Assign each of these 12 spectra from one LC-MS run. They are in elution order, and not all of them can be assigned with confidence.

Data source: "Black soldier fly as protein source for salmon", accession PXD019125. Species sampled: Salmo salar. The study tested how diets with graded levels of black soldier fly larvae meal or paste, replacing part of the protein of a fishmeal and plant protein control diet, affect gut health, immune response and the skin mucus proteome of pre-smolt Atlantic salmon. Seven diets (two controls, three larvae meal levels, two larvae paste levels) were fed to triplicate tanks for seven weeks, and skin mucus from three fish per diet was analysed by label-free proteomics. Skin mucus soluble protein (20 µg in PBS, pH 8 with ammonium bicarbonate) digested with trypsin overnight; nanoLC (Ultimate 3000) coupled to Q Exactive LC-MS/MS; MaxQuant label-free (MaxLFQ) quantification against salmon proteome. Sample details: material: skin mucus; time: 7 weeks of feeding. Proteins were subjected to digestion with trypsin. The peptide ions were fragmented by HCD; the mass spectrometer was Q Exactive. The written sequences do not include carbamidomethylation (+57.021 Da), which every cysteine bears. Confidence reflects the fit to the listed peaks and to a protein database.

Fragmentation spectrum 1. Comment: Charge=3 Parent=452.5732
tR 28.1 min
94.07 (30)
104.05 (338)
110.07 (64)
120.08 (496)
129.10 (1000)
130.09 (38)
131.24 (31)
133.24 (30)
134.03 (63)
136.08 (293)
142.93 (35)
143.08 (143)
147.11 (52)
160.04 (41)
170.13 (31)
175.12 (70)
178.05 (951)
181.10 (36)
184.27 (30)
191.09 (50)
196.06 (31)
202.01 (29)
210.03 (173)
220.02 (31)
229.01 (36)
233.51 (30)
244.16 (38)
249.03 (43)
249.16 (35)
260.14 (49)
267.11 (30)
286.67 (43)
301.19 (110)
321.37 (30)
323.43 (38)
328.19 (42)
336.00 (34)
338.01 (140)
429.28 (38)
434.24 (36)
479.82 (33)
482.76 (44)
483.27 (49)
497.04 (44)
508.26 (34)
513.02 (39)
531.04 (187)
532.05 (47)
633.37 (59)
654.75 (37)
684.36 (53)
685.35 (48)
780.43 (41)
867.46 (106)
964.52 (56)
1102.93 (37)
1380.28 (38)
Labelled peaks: [(104.05, "imm(M)"), (120.08, "imm(F)"), (129.10, "y(1)-18"), (130.09, "y(1)-17"), (147.11, "y(1)"), (244.16, "y(2)"), (260.14, "b(2)"), (301.19, "y(3)"), (429.28, "y(4)"), (434.24, "y(8)^2"), (482.76, "y(9)^2"), (633.37, "y(6)"), (780.43, "y(7)"), (867.46, "y(8)"), (964.52, "y(9)")]
ID: MKMPSFGFKGPK at M+1
Est. probability: 99%
Modified residues: none; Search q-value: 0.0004

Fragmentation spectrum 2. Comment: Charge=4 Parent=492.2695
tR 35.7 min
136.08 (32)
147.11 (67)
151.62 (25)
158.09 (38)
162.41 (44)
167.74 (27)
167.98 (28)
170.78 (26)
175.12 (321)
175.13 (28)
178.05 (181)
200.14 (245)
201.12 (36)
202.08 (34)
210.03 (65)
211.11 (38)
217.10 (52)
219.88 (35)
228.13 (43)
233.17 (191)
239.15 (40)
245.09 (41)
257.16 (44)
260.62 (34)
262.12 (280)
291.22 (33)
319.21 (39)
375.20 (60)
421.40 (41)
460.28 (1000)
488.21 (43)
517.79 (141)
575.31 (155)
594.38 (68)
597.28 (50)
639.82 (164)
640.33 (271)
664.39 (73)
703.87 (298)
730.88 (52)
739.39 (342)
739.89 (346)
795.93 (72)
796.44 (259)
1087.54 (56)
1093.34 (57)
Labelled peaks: [(136.08, "imm(Y)"), (158.09, "y(1)-17"), (175.12, "y(1)"), (200.14, "internal AK"), (228.13, "internal NL"), (233.17, "a(2)"), (257.16, "y(2)-17"), (262.12, "internal FN"), (375.20, "b(3)"), (460.28, "y(7)^2"), (517.79, "y(8)^2"), (575.31, "y(9)^2"), (639.82, "y(10)^2"), (640.33, "y(10)^2 iso1"), (664.39, "y(5)"), (703.87, "y(11)^2"), (730.88, "y(12)-17^2"), (739.39, "y(12)^2"), (795.93, "y(13)^2")]
ID: LFNLAKEDDVRQYVVR at M+1
Est. probability: 98%
Modified residues: none; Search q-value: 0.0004

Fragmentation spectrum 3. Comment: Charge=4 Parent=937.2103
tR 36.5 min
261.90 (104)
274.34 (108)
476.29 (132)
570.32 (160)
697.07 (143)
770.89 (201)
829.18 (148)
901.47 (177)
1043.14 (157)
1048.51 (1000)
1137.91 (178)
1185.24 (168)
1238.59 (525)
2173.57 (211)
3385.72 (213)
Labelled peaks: [(570.32, "y(11)^2"), (1043.14, "y(31)^3"), (1048.51, "y(21)^2"), (1238.59, "b(25)^2")]
ID: LGYGLLSGEYSKPAPDPGEGSEPSSEPRGDQVGIAAR at M+2
Est. probability: 60%

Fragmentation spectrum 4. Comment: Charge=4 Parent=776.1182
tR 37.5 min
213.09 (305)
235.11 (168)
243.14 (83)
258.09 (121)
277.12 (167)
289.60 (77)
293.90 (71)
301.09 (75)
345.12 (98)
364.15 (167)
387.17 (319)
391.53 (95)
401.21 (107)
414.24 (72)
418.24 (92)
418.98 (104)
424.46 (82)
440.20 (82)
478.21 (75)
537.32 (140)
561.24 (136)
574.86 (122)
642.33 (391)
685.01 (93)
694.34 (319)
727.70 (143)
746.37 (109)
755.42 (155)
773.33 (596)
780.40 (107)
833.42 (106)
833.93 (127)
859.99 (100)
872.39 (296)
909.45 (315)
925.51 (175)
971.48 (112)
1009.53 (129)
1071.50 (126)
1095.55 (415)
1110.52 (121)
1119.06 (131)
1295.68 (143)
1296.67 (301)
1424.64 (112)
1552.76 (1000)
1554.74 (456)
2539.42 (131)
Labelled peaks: [(213.09, "internal PD"), (235.11, "internal SF"), (243.14, "b(2)"), (258.09, "internal CP"), (277.12, "internal FE"), (345.12, "internal SCP"), (364.15, "internal SFE"), (387.17, "b(7)^2"), (401.21, "b(4)"), (537.32, "y(4)"), (561.24, "b(5)"), (773.33, "b(7)"), (780.40, "y(6)"), (833.42, "y(14)^2"), (833.93, "y(14)^2 iso1"), (872.39, "b(8)"), (909.45, "y(7)"), (971.48, "y(16)^2"), (1071.50, "b(10)"), (1095.55, "y(9)"), (1295.68, "y(11)"), (1552.76, "y(13)")]
ID: NKASCPDVAQSFEIPCSLSVENERYAK at M+2
Est. probability: 99%
Modified residues: only the fixed ones; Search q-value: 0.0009

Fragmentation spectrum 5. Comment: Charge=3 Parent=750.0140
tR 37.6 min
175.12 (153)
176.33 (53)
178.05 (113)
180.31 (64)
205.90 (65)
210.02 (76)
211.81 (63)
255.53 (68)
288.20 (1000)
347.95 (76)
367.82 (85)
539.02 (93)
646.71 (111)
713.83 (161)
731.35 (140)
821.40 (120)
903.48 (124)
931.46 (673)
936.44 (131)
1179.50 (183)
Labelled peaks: [(175.12, "y(1)"), (288.20, "y(2)"), (713.83, "b(13)^2"), (731.35, "b(6)"), (821.40, "y(6)"), (931.46, "b(8)"), (936.44, "y(7)"), (1179.50, "y(10)")]
ID: CSVIRDSLHADGDWTMDIR at M+1
Est. probability: 90%
Modified residues: only the fixed ones; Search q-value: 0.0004; Protein: Profilin (PROF2, C0H9Y5)

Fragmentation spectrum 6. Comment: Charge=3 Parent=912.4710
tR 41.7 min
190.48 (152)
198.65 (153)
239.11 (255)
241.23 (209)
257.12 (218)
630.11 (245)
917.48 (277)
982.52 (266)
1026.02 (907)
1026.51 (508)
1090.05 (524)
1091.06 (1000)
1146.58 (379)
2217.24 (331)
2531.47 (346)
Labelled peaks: [(982.52, "y(18)^2"), (1026.02, "y(19)^2"), (1090.05, "y(20)^2"), (1146.58, "y(21)^2")]
ID: SVQQLQSMQSGIISSISGTTQRQNR at M+1
Est. probability: 60%

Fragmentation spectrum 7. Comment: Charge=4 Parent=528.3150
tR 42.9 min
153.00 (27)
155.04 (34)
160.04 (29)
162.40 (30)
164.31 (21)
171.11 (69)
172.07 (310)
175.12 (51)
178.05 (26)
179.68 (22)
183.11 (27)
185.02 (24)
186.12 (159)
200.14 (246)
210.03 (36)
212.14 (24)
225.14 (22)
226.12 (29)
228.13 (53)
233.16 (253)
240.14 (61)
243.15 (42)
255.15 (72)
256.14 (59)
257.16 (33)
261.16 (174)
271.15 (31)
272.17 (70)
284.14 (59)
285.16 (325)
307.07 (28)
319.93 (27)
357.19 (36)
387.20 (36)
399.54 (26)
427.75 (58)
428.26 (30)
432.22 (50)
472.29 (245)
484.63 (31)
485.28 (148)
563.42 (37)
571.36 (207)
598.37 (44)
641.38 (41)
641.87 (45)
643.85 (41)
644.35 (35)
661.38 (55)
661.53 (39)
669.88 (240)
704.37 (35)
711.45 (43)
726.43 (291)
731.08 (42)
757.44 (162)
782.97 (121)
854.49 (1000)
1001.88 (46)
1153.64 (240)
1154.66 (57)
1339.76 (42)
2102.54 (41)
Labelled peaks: [(171.11, "b(2)"), (172.07, "internal GN"), (175.12, "y(1)"), (186.12, "internal GK"), (228.13, "y(4)-17^2"), (233.16, "internal IF-28"), (255.15, "y(2)-17"), (256.14, "internal PW-28"), (257.16, "a(3)"), (261.16, "internal IF"), (272.17, "y(2)"), (284.14, "internal PW"), (285.16, "b(3)"), (357.19, "internal GKGN"), (427.75, "y(7)^2"), (428.26, "internal KGNK"), (432.22, "internal GNIF"), (472.29, "y(4)"), (571.36, "y(5)"), (641.38, "y(11)^2"), (661.38, "y(12)-17^2"), (669.88, "y(12)^2"), (726.43, "y(13)^2"), (757.44, "y(6)"), (782.97, "y(14)^2"), (854.49, "y(7)"), (1153.64, "y(10)")]
ID: LGNIFIIGKGNKPWVSLPR at M+1
Est. probability: 99%
Modified residues: none; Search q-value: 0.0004

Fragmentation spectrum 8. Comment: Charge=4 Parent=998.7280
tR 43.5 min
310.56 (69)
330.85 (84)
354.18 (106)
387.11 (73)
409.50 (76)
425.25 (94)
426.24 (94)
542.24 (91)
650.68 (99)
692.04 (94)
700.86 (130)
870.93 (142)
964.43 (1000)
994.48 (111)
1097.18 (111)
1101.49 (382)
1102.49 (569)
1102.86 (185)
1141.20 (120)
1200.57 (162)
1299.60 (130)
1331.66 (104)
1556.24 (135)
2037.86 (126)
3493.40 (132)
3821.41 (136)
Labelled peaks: [(354.18, "y(6)^2"), (542.24, "y(9)-18^2"), (870.93, "y(16)^2"), (964.43, "y(8)"), (994.48, "y(18)^2"), (1101.49, "y(9)"), (1102.49, "y(9) iso1"), (1200.57, "y(10)"), (1299.60, "y(11)")]
ID: AQATVVDPVEFGNSWKVSSSCPSVSAVVHPCASNPYR at M+2
Est. probability: 55%

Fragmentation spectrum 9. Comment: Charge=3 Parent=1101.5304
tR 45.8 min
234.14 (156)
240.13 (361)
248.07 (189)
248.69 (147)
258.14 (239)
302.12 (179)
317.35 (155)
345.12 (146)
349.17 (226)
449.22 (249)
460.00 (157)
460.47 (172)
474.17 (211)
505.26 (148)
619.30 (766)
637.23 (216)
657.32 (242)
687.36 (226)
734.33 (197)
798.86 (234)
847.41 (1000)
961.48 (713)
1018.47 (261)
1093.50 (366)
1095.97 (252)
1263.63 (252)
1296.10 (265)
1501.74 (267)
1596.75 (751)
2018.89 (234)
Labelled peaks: [(234.14, "y(2)"), (240.13, "b(3)-18"), (258.14, "b(3)"), (349.17, "y(3)"), (474.17, "internal PSEC"), (505.26, "y(5)"), (619.30, "y(6)"), (637.23, "internal PSECY"), (687.36, "b(13)^2"), (734.33, "y(7)"), (798.86, "y(14)^2"), (847.41, "y(8)"), (1596.75, "y(14)")]
ID: ASVVAQTSPFKQEMLSPSECYILDNGVDSK at M+2
Est. probability: 90%
Modified residues: only the fixed ones; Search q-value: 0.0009; Protein: Macrophage-capping protein (LOC106560322, A0A1S3KJ37)

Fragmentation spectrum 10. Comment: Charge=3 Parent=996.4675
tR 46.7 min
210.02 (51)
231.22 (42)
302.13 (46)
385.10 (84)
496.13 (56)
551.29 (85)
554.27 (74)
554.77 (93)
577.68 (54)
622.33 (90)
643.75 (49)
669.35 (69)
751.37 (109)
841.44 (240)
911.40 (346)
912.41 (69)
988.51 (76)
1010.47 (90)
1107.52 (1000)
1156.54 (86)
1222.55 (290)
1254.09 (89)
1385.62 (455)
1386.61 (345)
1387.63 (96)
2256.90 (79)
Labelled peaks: [(551.29, "y(5)"), (554.27, "y(10)^2"), (554.77, "y(10)^2 iso1"), (622.33, "y(6)"), (669.35, "b(7)"), (751.37, "y(7)"), (841.44, "b(9)"), (911.40, "y(8)"), (988.51, "b(10)"), (1010.47, "y(9)"), (1107.52, "y(10)"), (1222.55, "y(11)"), (1385.62, "y(12)")]
ID: TGGKPVETAFVDNDGIYDPVCEATGAFR at M+1
Est. probability: 90%
Modified residues: only the fixed ones; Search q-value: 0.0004; Protein: Tumor-associated calcium signal transducer 2 (TACD2, B5XFC3)

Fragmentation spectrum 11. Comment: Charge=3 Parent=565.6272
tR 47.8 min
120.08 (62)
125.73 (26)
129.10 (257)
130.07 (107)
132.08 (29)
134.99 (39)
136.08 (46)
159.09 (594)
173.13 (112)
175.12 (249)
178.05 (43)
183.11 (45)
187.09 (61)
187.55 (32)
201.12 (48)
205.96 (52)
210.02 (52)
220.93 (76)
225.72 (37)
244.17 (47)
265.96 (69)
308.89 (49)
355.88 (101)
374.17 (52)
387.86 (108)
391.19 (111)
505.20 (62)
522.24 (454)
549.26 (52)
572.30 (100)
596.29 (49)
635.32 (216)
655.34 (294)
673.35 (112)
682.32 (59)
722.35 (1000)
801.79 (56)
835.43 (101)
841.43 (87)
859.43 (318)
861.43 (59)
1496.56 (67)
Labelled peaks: [(159.09, "imm(W)"), (173.13, "internal IS-28"), (175.12, "y(1)"), (183.11, "internal IS-18"), (201.12, "internal IS"), (374.17, "y(3)-17"), (391.19, "y(3)"), (505.20, "y(4)-17"), (522.24, "y(4)"), (572.30, "b(6)"), (635.32, "y(5)"), (655.34, "b(7)-18"), (673.35, "b(7)"), (722.35, "y(6)"), (835.43, "y(7)"), (859.43, "b(8)")]
ID: KGTDVATWISIMSER at M+1
Est. probability: 99%
Modified residues: none; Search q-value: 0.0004; Protein: Annexin (LOC106561857, A0ABM3CDB3)

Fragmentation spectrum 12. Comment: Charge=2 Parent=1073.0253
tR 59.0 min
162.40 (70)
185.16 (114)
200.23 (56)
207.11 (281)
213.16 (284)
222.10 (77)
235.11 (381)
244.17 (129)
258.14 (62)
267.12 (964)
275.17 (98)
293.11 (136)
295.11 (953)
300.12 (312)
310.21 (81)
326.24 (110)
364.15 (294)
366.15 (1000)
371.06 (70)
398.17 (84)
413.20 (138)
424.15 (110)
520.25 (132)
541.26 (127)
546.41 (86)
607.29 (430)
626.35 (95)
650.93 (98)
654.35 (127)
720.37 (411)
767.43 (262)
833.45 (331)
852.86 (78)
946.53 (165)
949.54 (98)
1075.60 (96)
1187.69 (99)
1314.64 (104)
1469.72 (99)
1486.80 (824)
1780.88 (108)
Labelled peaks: [(207.11, "internal YA-28"), (235.11, "internal YA"), (258.14, "y(2)-17"), (267.12, "a(2)"), (275.17, "y(2)"), (293.11, "internal YE"), (295.11, "b(2)"), (300.12, "internal PSD"), (364.15, "internal AYE"), (366.15, "b(3)"), (398.17, "internal YAY"), (413.20, "internal PSDI"), (520.25, "y(4)"), (541.26, "internal PSDIQ"), (607.29, "y(5)"), (654.35, "internal PSDIQL"), (720.37, "y(6)"), (833.45, "y(7)"), (946.53, "y(8)"), (1187.69, "y(10)"), (1486.80, "y(13)")]
ID: MYAYEPSDIQLLLSNMQK at M+1
Est. probability: 99%
Modified residues: none; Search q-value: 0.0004